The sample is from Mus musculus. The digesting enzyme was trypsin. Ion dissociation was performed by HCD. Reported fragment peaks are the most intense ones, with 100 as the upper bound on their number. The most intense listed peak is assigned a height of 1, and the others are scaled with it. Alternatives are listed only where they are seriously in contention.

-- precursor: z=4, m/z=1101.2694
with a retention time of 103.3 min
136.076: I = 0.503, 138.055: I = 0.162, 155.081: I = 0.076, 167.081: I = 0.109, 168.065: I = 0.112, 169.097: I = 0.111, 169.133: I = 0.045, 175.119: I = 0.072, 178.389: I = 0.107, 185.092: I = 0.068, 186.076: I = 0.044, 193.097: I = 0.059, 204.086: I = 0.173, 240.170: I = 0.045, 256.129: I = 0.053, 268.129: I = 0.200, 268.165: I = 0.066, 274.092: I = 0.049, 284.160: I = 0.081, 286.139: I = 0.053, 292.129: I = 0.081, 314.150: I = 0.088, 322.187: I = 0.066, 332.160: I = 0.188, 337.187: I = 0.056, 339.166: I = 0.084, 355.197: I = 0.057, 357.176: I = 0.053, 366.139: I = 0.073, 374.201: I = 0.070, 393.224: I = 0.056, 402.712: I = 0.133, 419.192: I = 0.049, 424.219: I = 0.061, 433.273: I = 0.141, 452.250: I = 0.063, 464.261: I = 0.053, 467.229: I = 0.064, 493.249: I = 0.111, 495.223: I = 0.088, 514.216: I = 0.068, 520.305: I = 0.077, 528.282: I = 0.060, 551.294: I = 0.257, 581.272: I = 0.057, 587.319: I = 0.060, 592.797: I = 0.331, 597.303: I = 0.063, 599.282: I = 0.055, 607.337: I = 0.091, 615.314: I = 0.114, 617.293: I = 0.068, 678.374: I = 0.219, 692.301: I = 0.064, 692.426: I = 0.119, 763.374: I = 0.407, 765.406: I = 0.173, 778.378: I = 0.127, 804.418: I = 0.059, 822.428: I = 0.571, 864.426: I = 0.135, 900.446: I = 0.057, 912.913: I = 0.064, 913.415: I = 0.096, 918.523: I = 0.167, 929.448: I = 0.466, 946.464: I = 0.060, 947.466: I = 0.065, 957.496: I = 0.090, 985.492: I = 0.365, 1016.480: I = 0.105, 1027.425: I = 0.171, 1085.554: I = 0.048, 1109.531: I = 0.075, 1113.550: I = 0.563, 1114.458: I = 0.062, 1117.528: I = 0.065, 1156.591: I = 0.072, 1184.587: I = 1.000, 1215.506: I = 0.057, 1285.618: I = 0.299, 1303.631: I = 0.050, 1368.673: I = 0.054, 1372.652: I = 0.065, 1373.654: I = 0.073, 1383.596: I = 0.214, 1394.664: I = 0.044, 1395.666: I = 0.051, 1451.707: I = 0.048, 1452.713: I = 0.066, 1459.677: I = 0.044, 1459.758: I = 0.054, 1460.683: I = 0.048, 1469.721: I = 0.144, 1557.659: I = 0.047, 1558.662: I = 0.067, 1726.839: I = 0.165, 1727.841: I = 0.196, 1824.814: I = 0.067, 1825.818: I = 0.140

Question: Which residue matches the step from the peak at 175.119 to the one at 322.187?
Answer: The observed gap, 147.068, agrees with the residue mass of phenylalanine (F), 147.068.

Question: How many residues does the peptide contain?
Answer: It has 40 residues.

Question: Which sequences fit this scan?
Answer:
1) [TMTpro]-QSSASGYQAPSTPSFPVSPAYYPGLSSPATSPS[Phospho]PDSAAFR - 0.99

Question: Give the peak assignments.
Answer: {"y1": 175.119, "y2": 322.187, "y3": 393.224, "y4": 464.261, "y5": 551.294, "y7": 763.374, "y9": 1027.425, "y9^2": 514.216, "y10": 1114.458, "y11": 1215.506, "y13": 1383.596, "y13^2": 692.301, "y15": 1557.659, "y18": 1824.814, "y18^2": 912.913, "b1": 433.273, "b2": 520.305, "b3": 607.337, "b4": 678.374, "b5": 765.406, "b6": 822.428, "b7": 985.492, "b8": 1113.550, "b9": 1184.587, "b11": 1368.673, "b12": 1469.721, "y9-H3PO4": 929.448, "y10-H3PO4": 1016.480, "y11-H3PO4": 1117.528, "y13-H3PO4": 1285.618, "y14-H3PO4": 1372.652, "y15-H3PO4": 1459.677, "y18-H3PO4": 1726.839, "b6-H2O": 804.418, "b12-H2O": 1451.707, "a7": 957.496, "a8": 1085.554, "a9": 1156.591, "internal-PG": 155.081, "internal-PS-H2O": 167.081, "internal-AP": 169.097, "internal-PS": 185.092, "internal-APS": 256.129, "internal-PST-H2O": 268.129, "internal-PGL": 268.165, "internal-PVS": 284.160, "internal-PST": 286.139, "internal-YQ": 292.129, "internal-PSF-H2O": 314.150, "internal-PSF": 332.160, "internal-VSPA": 355.197, "internal-APST": 357.176, "internal-SPAY": 419.192, "internal-PVSPA": 452.250, "internal-PAYY": 495.223, "internal-PSFPV": 528.282, "internal-PSFPVS": 615.314, "internal-PSTPSF": 617.293, "imm Y": 136.076, "y18^2 isotope": 913.415, "y14-H3PO4 isotope": 1373.654, "b12-H2O isotope": 1452.713, "y15-H3PO4 isotope": 1460.683, "y15 isotope": 1558.662, "y18-H3PO4 isotope": 1727.841, "y18 isotope": 1825.818}

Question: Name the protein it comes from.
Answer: Tensin-1 (Tns1, E9Q0S6), residues 1493 to 1532.

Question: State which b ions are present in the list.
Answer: b1, b2, b3, b4, b5, b6, b7, b8, b9, b11 and b12.

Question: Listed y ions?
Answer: y1, y2, y3, y4, y5, y7, y9, y10, y11, y13, y15 and y18.

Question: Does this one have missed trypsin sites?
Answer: The peptide contains none.